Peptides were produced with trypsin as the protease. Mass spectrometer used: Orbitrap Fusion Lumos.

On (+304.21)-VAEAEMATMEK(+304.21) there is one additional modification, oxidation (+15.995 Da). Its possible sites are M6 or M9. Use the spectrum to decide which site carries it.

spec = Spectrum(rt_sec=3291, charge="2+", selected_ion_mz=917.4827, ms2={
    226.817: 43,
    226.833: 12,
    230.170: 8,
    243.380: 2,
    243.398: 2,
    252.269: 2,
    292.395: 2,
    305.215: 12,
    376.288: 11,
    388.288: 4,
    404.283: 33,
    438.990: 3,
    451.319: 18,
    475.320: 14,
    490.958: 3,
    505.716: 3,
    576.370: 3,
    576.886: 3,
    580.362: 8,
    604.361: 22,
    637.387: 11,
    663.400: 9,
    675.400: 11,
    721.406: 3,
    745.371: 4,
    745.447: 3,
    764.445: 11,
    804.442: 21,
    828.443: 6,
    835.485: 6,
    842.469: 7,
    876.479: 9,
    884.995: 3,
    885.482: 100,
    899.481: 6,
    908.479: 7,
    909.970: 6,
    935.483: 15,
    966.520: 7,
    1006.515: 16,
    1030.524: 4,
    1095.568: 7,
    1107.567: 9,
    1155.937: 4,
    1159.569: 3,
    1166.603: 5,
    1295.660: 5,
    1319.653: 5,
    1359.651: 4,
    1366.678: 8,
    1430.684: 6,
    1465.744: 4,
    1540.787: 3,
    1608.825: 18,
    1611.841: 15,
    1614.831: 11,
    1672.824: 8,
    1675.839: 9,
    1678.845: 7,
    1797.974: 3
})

The site is M9: (+304.21)-VAEAEMATM(+15.99)EK(+304.21). ion(s): b6 at 935.483, b7 at 1006.515 and b8 at 1107.567 | fits: M9 | does not fit: M6.

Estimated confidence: secure
Fragment assignments: 451.32 (y1 +K(+304.21)); 580.36 (y2 +E); 828.44 (y4 +TM(+15.99)); 899.48 (y5 +A); 1030.52 (y6 +M); 1159.57 (y7 +E); 1359.65 (y9 +EA); 1430.68 (y10 +A); 404.28 (b1 +(+304.21)-V); 475.32 (b2 +A); 604.36 (b3 +E); 675.40 (b4 +A); 804.44 (b5 +E); 935.48 (b6 +M); 1006.52 (b7 +A); 1107.57 (b8 +T); 663.40 (y3-CH4SO); 764.45 (y4-CH4SO); 835.49 (y5-CH4SO); 966.52 (y6-CH4SO); 1095.57 (y7-CH4SO); 1166.60 (y8-CH4SO); 1366.68 (y10-CH4SO); 1319.65 (b10-CH4SO); 376.29 (a1); 576.37 (a3); 885.48 (prec-CH4SO(2+)); 908.48 (prec-H2O(2+)); 305.22 (whole tag)